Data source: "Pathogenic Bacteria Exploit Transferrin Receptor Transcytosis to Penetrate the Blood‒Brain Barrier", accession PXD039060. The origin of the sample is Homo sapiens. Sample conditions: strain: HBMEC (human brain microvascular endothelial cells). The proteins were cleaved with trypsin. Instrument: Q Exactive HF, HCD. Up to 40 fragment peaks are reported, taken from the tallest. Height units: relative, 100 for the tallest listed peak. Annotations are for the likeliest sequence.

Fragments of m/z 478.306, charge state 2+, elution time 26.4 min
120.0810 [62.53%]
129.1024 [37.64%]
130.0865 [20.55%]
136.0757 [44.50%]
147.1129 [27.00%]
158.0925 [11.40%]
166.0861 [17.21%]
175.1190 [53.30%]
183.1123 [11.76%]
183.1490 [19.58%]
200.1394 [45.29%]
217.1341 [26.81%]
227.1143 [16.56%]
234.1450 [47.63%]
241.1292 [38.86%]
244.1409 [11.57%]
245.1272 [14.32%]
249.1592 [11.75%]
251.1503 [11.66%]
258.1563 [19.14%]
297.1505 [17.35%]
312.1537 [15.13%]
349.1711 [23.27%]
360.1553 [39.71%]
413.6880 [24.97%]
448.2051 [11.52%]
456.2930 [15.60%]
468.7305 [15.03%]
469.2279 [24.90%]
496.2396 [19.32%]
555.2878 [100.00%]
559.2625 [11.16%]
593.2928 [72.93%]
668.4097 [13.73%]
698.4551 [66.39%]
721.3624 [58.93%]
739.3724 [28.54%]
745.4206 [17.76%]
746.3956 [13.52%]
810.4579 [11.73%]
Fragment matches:
y1 +R	175.1190
y6	698.4551
b2 +TR	258.1563
b6	668.4097
y1-NH3	158.0925
b2-NH3	241.1292
Interpretation: TRPLLSIR
Est. probability: 0.90
Mods: none; Formula: C42H78N14O11; Share of listed intensity explained: 18%; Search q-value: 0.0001; Source protein: Polycomb group RING finger protein 2 (PCGF2, P35227); Location: 63-70; Precursor neutral mass: 954.597 Da; Stretches of unproven order: T1-R2, P3-S6